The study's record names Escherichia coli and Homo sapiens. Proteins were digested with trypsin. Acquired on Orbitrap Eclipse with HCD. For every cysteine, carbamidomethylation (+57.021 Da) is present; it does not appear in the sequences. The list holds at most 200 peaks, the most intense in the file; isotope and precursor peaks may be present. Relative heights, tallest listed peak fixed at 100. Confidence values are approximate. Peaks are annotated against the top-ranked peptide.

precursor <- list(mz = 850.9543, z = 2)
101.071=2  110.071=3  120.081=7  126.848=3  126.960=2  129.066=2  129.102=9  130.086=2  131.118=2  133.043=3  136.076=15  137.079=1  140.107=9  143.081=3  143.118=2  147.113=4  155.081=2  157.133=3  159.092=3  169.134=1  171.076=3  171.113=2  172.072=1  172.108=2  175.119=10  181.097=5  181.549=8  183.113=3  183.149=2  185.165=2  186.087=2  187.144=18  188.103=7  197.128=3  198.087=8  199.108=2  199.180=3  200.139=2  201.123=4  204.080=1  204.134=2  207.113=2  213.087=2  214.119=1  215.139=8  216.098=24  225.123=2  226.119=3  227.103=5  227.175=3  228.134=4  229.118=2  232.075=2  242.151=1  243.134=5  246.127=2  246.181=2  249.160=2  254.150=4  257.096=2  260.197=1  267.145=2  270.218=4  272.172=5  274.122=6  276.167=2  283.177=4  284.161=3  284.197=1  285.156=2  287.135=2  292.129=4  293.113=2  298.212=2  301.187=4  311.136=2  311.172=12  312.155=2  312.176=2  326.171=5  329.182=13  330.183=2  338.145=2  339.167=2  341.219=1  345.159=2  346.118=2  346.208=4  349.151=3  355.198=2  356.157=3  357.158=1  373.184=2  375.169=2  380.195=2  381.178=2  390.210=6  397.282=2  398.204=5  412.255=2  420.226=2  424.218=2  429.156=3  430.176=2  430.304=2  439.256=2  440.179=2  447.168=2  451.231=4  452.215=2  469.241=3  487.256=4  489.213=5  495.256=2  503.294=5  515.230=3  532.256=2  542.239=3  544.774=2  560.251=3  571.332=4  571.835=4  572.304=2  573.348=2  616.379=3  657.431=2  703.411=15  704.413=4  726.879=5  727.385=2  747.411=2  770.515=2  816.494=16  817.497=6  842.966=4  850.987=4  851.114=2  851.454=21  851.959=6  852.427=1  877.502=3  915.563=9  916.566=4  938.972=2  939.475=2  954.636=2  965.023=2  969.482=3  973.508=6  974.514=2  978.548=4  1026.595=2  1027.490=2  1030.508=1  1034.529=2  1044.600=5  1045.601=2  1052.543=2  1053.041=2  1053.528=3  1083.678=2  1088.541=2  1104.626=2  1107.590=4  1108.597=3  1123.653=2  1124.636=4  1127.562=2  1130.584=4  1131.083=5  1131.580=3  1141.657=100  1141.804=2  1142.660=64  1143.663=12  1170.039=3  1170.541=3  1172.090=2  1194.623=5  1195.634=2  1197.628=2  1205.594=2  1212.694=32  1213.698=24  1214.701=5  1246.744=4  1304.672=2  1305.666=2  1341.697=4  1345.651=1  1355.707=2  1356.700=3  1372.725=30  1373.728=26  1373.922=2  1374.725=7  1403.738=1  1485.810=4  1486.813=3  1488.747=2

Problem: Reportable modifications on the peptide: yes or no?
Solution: No.

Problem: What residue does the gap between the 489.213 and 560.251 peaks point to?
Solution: The spacing comes out at 71.038. That corresponds to alanine (A), residue mass 71.037.

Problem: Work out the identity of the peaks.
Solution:
- C(cam) immonium, 133.043
- y1+, 175.119
- int. IS-H2O, 183.113
- int. TL-CO, 187.144
- a2+, 188.103
- int. TL-H2O, 197.128
- b2-H2O+, 198.087
- int. PE-CO, 199.108
- int. LI-CO, 199.180
- int. IN-CO, 200.139
- int. IS, 201.123
- int. CA-CO, 204.080
- int. TL, 215.139
- b2+, 216.098
- int. PE, 227.103
- int. LI, 227.175
- int. IN, 228.134
- int. EV, 229.118
- int. CA, 232.075
- int. LC-CO, 246.127
- int. LC, 274.122
- y2+, 276.167
- a3+, 301.187
- b3-H2O+, 311.172
- b3-NH3+, 312.155
- b3-H2O+ iso1, 312.176
- int. PEV, 326.171
- b3+, 329.182
- b3+ iso1, 330.183
- int. LIN, 341.219
- int. LCA, 345.159
- int. TLC-H2O, 357.158
- y3-NH3+, 373.184
- int. TLC, 375.169
- y3+, 390.210
- int. PEVI, 439.256
- b4+, 489.213
- y4+, 503.294
- a5+, 532.256
- b5-H2O+, 542.239
- b5+, 560.251
- y10++, 571.332
- y10++ iso1, 571.835
- y5+, 616.379
- y6+, 703.411
- y6+ iso1, 704.413
- y7+, 816.494
- y7+ iso1, 817.497
- y8+, 915.563
- y8+ iso1, 916.566
- y9-H2O+, 1026.595
- y9+, 1044.600
- y9+ iso1, 1045.601
- y10-H2O+, 1123.653
- y10-NH3+, 1124.636
- y10+, 1141.657
- y10+ iso1, 1142.660
- y10+ iso2, 1143.663
- y11+, 1212.694
- y11+ iso1, 1213.698
- y11+ iso2, 1214.701
- y12-NH3+, 1355.707
- y12-NH3+ iso1, 1356.700
- y12+, 1372.725
- y12+ iso1, 1373.728
- y12+ iso2, 1374.725
- y13+, 1485.810
- y13+ iso1, 1486.813

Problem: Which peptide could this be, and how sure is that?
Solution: NTLCAPEVISLINTR
ID confidence: 99%
Lower-ranked matches: nothing close

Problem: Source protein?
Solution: FAS-associated factor 2 (FAF2, Q96CS3, Homo sapiens), residues 191 to 205.

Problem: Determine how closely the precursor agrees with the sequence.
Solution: Expected m/z 850.9536; deviation +0.8 ppm.